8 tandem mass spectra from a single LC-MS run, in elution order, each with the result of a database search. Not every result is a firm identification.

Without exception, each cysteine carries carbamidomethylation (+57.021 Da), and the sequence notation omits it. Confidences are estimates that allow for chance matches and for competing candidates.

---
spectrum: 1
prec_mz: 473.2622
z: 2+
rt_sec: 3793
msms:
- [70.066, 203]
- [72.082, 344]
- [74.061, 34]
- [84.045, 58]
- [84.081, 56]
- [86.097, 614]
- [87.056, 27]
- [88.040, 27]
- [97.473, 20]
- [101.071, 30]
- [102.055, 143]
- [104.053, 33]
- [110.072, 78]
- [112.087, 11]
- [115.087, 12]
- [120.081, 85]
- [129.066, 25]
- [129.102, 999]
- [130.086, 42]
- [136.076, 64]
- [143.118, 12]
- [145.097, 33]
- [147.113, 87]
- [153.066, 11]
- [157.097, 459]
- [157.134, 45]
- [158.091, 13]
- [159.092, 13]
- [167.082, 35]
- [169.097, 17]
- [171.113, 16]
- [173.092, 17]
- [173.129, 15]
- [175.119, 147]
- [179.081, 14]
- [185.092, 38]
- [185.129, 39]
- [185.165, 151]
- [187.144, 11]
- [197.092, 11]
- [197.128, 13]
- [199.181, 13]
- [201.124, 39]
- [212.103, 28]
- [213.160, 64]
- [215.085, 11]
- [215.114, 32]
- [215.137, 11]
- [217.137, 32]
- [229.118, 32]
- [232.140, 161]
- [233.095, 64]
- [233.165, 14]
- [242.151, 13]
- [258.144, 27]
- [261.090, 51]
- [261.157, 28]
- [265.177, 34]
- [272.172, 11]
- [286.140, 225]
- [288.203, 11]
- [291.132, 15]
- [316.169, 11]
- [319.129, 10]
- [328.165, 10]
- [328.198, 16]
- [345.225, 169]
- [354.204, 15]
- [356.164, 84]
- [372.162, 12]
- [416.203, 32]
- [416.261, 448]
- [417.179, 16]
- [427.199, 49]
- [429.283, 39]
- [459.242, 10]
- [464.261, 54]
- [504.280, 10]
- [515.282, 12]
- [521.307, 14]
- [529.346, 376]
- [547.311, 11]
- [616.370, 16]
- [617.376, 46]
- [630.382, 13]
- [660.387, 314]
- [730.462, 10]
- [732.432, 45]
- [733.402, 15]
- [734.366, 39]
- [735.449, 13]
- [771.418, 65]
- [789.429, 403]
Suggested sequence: GVEMLALGR, probability 99%
Molecular formula: C40H72N12O12S
Peak labels: 72.082 -> V immonium, 84.045 -> E-H2O immonium, 86.097 -> L/I immonium, 102.055 -> E immonium, 104.053 -> M immonium, 112.087 -> R-NH3 immonium, 129.102 -> a2, 143.118 -> internal LG-CO, 157.097 -> b2, 157.134 -> internal LA-CO, 158.091 -> y1-NH3, 171.113 -> internal LG, 175.119 -> y1, 185.129 -> internal LA, 201.124 -> internal VE-CO, 215.114 -> y2-NH3, 229.118 -> internal VE, 232.140 -> y2, 233.095 -> internal EM-CO, 242.151 -> internal ALG, 258.144 -> a3, 261.090 -> internal EM, 265.177 -> y5^2, 286.140 -> b3, 316.169 -> internal MLA, 328.198 -> y3-NH3, 345.225 -> y3, 416.261 -> y4, 417.179 -> b4, 464.261 -> prec-H2O^2, 529.346 -> y5, 660.387 -> y6, 789.429 -> y7

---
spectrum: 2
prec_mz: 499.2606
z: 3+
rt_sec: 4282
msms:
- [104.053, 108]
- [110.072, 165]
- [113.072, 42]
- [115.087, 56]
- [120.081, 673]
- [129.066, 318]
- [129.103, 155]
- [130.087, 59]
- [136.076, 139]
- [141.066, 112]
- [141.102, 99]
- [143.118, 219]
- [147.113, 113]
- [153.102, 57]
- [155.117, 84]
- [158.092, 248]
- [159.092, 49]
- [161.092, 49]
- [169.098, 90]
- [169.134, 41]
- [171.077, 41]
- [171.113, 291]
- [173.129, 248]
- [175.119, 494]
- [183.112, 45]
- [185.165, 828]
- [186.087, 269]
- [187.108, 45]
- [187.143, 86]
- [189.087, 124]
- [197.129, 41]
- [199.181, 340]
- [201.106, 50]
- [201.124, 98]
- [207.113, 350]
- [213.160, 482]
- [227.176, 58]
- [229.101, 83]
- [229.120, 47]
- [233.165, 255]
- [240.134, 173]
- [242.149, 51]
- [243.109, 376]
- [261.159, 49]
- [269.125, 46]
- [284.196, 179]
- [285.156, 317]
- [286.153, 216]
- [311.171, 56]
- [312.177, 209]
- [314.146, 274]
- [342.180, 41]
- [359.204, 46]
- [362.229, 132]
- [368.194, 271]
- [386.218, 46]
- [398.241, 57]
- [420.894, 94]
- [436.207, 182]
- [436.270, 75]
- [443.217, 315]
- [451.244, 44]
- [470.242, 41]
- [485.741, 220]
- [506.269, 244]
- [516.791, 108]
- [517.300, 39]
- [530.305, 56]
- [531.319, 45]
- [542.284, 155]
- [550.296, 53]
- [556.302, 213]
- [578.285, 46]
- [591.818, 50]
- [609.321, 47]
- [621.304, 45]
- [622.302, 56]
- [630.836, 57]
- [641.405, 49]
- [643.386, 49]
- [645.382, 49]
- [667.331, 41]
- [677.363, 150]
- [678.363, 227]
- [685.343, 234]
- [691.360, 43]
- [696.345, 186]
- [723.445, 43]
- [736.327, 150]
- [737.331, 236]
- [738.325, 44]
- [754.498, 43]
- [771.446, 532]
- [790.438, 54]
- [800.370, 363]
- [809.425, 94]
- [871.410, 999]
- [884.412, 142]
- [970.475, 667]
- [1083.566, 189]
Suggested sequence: GANAVIVADE[Methyl]VMHR, probability 55%
Peak labels: 104.053 -> M immonium, 110.072 -> H immonium, 129.066 -> b2, 158.092 -> y1-NH3, 175.119 -> y1, 243.109 -> b3, 284.196 -> internal AVI, 285.156 -> internal NAV, 286.153 -> a4, 312.177 -> y2, 314.146 -> b4, 398.241 -> internal NAVI, 436.207 -> y7^2, 443.217 -> y3, 485.741 -> y8^2, 542.284 -> y4, 591.818 -> y10^2, 667.331 -> y5-H2O, 685.343 -> y5, 800.370 -> y6, 871.410 -> y7, 970.475 -> y8, 1083.566 -> y9

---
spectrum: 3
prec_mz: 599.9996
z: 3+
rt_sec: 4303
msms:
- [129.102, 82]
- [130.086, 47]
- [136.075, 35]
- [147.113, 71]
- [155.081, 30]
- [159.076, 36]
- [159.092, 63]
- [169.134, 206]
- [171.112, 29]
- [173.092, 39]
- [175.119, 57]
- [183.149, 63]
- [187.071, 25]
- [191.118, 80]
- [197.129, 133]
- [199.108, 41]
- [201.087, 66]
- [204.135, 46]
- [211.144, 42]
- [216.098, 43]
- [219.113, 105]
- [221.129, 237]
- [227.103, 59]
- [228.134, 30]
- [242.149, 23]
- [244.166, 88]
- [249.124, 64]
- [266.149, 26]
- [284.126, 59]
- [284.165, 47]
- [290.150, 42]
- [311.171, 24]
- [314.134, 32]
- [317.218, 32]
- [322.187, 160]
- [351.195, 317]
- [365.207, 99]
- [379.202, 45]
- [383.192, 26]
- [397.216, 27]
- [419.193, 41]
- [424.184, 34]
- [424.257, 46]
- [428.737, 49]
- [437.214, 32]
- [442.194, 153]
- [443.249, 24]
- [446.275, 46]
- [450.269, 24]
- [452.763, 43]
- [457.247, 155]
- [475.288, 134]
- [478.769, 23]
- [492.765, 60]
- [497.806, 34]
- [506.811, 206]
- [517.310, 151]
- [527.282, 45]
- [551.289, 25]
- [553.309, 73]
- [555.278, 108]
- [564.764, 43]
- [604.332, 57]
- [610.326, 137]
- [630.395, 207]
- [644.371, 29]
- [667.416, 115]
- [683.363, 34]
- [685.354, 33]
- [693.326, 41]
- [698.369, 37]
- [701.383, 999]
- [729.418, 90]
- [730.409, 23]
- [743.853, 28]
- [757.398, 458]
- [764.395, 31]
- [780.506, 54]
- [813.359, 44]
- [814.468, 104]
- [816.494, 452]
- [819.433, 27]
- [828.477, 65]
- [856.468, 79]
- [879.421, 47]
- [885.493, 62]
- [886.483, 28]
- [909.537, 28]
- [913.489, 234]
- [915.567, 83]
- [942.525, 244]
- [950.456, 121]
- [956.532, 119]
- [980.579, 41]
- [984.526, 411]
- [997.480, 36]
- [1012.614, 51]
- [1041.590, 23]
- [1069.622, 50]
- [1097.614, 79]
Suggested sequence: GRPID[Methyl]GFVGALPESQIK, probability 65%; else GR[Methyl]PIDGFVGALPESQIK, probability 20%
Peak labels for the leading candidate: 129.102 -> y1-H2O, 130.086 -> y1-NH3, 147.113 -> y1, 159.076 -> internal D[Methyl]G-CO, 183.149 -> internal PI-CO, 187.071 -> internal D[Methyl]G, 199.108 -> internal PE-CO, 211.144 -> internal PI, 216.098 -> internal SQ, 227.103 -> internal PE, 228.134 -> internal VGA, 242.149 -> internal QI, 314.134 -> internal PES, 351.195 -> y6^2, 379.202 -> b7^2, 428.737 -> b8^2, 442.194 -> internal PESQ, 457.247 -> b9^2, 475.288 -> y4, 492.765 -> b10^2, 553.309 -> b5, 555.278 -> internal PESQI, 604.332 -> y5, 610.326 -> b6, 701.383 -> y6, 757.398 -> b7, 814.468 -> y7, 828.477 -> a8, 856.468 -> b8, 885.493 -> a9, 913.489 -> b9, 942.525 -> y9, 956.532 -> a10, 984.526 -> b10, 1041.590 -> y10, 1069.622 -> a11, 1097.614 -> b11

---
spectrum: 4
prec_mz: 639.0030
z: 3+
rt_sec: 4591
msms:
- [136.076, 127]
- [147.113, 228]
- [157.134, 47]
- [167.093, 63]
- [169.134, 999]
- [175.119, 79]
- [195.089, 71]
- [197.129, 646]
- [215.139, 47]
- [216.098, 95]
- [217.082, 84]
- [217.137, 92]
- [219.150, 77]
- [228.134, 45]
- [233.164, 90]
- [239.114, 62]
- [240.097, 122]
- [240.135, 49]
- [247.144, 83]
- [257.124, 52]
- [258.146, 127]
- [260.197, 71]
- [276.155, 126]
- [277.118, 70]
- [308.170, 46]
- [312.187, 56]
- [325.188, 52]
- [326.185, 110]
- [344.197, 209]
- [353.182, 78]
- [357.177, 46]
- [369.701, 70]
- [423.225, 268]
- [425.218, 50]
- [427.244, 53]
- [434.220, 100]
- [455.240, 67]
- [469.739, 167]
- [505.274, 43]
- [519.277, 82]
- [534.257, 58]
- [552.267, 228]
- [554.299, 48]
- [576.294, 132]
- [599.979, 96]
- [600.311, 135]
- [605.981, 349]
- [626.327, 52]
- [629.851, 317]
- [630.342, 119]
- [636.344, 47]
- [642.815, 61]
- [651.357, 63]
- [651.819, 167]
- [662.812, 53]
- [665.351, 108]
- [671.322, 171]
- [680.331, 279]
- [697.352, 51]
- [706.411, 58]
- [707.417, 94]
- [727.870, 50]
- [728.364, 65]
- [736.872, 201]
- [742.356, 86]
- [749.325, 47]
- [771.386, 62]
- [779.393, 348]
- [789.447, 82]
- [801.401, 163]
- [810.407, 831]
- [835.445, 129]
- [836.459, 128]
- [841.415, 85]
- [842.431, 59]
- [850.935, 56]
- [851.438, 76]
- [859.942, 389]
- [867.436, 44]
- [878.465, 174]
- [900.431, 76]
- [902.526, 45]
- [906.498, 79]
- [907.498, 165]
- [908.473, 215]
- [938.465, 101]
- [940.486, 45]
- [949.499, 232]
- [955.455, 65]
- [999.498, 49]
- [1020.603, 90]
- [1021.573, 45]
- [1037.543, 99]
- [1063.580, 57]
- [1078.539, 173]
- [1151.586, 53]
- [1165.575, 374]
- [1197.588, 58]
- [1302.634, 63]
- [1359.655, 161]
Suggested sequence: VPVFIGHSEAVNIEFEK, probability 99%
Molecular formula: C89H135N21O26
Peak labels: 147.113 -> y1, 167.093 -> internal GH-CO, 169.134 -> a2, 195.089 -> internal GH, 197.129 -> b2, 217.082 -> internal SE, 219.150 -> internal VF-CO, 228.134 -> internal NI, 247.144 -> internal VF, 258.146 -> y2-H2O, 276.155 -> y2, 277.118 -> internal EF, 308.170 -> internal IGH, 344.197 -> internal PVF, 357.177 -> internal NIE, 423.225 -> y3, 455.240 -> internal FIGH, 519.277 -> b10^2, 534.257 -> y4-H2O, 552.267 -> y4, 605.981 -> y16^3, 642.815 -> y11-H2O^2, 651.357 -> internal PVFIGH, 651.819 -> y11^2, 665.351 -> y5, 671.322 -> y12-H2O^2, 680.331 -> y12^2, 727.870 -> y13-H2O^2, 728.364 -> y13-NH3^2, 736.872 -> y13^2, 779.393 -> y6, 801.401 -> y14-H2O^2, 810.407 -> y14^2, 850.935 -> y15-H2O^2, 851.438 -> y15-H2O^2 iso1, 859.942 -> y15^2, 878.465 -> y7, 908.473 -> y16^2, 949.499 -> y8, 1037.543 -> b10, 1078.539 -> y9, 1165.575 -> y10, 1302.634 -> y11, 1359.655 -> y12

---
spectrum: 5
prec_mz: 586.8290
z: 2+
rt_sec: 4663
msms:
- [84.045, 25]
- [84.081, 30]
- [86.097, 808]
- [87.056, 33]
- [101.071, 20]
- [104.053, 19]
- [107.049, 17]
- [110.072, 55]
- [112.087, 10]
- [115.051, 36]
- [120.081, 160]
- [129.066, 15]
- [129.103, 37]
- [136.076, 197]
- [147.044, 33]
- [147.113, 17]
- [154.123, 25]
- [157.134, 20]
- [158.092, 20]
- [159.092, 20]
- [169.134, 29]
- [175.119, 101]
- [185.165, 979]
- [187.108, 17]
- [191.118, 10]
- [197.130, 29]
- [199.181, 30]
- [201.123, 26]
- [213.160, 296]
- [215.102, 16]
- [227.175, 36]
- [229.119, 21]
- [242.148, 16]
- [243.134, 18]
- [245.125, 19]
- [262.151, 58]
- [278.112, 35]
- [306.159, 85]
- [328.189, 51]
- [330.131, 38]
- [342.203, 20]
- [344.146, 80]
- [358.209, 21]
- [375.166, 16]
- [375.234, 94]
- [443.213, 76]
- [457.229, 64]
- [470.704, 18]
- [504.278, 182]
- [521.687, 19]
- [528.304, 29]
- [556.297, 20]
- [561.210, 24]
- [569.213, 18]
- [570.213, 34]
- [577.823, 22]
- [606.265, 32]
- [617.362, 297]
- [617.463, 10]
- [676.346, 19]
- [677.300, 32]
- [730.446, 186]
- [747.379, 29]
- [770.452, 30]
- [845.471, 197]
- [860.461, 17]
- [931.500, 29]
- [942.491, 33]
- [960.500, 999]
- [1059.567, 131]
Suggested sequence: no confident match

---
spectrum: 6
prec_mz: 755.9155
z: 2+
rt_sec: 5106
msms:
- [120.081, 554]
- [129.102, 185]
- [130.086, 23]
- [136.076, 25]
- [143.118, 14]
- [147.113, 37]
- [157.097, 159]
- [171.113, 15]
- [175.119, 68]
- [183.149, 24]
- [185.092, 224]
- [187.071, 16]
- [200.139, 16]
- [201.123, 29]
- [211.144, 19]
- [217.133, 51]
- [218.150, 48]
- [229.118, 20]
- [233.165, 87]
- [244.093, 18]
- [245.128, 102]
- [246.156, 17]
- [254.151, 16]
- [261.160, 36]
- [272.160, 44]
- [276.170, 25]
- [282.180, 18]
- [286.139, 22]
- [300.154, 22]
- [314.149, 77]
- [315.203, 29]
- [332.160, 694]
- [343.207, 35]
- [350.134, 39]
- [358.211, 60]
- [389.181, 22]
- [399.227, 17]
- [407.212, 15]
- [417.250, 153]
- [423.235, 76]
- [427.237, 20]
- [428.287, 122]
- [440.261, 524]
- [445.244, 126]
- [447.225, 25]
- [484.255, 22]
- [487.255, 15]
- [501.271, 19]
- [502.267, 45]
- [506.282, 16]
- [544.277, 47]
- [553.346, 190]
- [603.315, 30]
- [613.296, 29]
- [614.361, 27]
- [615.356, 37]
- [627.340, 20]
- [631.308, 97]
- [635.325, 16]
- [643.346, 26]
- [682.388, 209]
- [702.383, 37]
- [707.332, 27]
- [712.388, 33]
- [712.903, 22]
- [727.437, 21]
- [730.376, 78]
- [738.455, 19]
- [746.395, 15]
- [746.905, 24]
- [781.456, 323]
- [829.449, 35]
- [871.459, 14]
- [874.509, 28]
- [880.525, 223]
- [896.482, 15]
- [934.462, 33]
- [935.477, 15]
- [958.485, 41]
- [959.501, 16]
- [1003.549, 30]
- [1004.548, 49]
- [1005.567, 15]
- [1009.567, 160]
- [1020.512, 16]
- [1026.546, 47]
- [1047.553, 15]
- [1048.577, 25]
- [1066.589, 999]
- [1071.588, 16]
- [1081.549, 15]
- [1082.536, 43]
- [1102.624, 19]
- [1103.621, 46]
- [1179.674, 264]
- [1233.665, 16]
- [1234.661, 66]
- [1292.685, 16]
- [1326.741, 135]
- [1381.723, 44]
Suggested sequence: KFMVEFLGEPLAK at M+2, probability 90%
Molecular formula: C72H113N15O18S
Peak labels: 120.081 -> F immonium, 129.102 -> y1-H2O, 130.086 -> y1-NH3, 147.113 -> y1, 200.139 -> y2-H2O, 201.123 -> y2-NH3, 218.150 -> y2, 276.170 -> b2, 407.212 -> b3, 428.287 -> y4, 502.267 -> y9^2, 506.282 -> b4, 614.361 -> y6, 635.325 -> b5, 727.437 -> y7, 746.395 -> prec-NH3^2, 874.509 -> y8, 935.477 -> b8-NH3, 1003.549 -> y9, 1004.548 -> y9 iso1, 1081.549 -> b9, 1102.624 -> y10, 1103.621 -> y10 iso1, 1233.665 -> y11, 1234.661 -> y11 iso1

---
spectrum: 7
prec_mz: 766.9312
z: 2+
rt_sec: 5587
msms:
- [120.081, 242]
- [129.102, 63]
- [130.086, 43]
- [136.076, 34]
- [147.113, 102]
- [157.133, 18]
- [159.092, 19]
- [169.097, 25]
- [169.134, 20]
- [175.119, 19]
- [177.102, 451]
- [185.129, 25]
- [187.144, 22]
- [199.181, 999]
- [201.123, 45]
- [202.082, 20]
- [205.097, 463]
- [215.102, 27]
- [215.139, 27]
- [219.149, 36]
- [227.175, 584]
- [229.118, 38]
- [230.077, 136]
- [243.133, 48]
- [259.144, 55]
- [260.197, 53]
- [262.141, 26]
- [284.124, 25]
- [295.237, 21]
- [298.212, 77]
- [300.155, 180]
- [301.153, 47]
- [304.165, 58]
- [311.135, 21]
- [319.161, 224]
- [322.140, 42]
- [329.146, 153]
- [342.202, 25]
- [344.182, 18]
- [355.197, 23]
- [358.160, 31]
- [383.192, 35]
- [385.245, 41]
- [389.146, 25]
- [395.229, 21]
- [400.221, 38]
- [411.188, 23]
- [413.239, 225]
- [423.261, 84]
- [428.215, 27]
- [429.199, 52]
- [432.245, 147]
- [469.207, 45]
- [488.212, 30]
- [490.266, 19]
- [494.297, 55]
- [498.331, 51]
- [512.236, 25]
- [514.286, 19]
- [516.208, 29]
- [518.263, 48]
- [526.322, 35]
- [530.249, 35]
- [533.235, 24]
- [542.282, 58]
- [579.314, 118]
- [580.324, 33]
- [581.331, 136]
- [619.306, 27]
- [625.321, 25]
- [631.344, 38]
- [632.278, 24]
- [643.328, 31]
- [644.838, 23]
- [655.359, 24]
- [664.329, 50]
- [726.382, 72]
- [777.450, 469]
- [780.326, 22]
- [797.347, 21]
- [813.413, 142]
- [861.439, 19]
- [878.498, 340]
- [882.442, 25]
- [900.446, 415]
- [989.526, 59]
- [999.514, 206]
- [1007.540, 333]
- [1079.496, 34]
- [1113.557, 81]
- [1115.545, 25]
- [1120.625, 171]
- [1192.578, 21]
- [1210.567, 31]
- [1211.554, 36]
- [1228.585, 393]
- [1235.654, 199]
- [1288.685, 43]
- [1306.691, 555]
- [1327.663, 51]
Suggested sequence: unidentified

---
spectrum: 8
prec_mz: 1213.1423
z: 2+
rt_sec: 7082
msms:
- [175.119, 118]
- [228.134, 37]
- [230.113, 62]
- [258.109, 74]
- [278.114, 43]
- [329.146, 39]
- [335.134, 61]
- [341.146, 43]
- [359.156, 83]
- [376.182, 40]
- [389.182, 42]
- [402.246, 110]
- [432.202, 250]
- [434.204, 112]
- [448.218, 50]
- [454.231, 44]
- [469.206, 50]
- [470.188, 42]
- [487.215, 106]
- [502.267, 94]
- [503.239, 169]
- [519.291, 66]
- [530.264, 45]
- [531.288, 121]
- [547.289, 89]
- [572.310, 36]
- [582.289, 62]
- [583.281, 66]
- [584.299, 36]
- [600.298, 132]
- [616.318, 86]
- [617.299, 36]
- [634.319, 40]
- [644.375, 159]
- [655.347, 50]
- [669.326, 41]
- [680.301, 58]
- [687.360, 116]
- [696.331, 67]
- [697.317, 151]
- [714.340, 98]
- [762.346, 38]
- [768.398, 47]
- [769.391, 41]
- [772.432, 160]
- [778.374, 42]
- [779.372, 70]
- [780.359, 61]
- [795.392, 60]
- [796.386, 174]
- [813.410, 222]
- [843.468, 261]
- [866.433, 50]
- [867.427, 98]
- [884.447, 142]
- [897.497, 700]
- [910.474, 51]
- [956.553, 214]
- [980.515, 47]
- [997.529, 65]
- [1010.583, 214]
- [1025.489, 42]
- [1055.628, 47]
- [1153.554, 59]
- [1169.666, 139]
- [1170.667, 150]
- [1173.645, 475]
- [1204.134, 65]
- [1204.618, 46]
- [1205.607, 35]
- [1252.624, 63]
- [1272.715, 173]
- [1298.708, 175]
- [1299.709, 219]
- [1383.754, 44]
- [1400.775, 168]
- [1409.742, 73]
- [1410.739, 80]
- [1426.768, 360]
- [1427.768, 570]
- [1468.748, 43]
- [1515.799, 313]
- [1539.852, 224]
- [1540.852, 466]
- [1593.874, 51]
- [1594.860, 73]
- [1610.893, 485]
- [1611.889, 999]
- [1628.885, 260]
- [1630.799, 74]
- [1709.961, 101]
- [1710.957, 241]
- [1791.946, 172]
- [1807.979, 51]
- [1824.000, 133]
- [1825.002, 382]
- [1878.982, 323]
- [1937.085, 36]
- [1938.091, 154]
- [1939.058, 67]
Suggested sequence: TGAEQLNVAIQ[Deamidated]ENVLAQLENLR at M+1, probability 60%; else TGAEQLNVAIQEN[Deamidated]VLAQLENLR at M+1, probability 15%; else TGAEQLNVAIQENVLAQLENLR at M+2, probability 15%
Peak labels for the leading candidate: 175.119 -> y1, 228.134 -> internal LN, 230.113 -> b3, 258.109 -> internal EQ, 329.146 -> internal AEQ, 341.146 -> b4-H2O, 359.156 -> b4, 402.246 -> y3, 469.206 -> b5-H2O, 470.188 -> b5-NH3, 487.215 -> b5, 531.288 -> y4, 582.289 -> b6-H2O, 600.298 -> b6, 644.375 -> y5, 696.331 -> b7-H2O, 697.317 -> b7-NH3, 714.340 -> b7, 772.432 -> y6, 795.392 -> b8-H2O, 796.386 -> b8-NH3, 813.410 -> b8, 843.468 -> y7, 866.433 -> b9-H2O, 867.427 -> b9-NH3, 884.447 -> b9, 956.553 -> y8, 980.515 -> b10-NH3, 997.529 -> b10, 1055.628 -> y9, 1169.666 -> y10, 1170.667 -> y10 iso1, 1204.134 -> prec-NH3^2, 1298.708 -> y11, 1299.709 -> y11 iso1, 1409.742 -> y12-H2O, 1410.739 -> y12-H2O iso1, 1593.874 -> y14-H2O

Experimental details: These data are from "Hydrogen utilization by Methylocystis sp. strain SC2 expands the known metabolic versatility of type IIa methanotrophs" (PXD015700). This sample is of Methylocystis hydrogenophila origin. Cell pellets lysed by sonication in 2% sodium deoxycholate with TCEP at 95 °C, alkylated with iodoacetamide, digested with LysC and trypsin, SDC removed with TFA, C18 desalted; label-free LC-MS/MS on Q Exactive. Conditions of this sample: strain: SC2; material: cells. The peptides result from digestion with trypsin. Mass spectrometer: Q Exactive.